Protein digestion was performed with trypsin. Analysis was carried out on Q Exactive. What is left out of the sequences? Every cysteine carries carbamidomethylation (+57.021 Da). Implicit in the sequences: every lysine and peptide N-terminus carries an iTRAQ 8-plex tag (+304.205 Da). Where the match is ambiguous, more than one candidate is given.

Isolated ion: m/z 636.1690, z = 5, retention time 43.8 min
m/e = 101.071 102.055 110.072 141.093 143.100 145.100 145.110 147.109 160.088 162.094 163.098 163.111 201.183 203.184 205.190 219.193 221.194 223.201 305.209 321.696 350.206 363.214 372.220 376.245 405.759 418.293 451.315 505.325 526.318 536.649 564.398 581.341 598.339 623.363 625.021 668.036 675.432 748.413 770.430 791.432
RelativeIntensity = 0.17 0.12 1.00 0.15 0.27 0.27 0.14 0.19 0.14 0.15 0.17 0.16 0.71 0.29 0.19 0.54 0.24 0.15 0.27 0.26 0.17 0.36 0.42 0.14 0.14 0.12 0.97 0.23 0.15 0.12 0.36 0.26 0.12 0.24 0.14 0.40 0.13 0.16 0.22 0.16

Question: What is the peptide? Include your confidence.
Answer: AQKDEEKMEIQEIQLK, 0.99

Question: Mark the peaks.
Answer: 101.071 is Imm-Q; 102.055 is Imm-E; 305.209 is tag ion; 376.245 is b1; 451.315 is y1; 526.318 is b4^2; 564.398 is y2; 581.341 is b7^3; 625.021 is b8^3; 668.036 is b9^3; 675.432 is y3-NH3; 748.413 is b11^3; 791.432 is b12^3

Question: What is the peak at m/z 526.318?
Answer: Ion b4^2 is the peak at m/z 526.318: the first 4 residues (AQKD), charge 2+.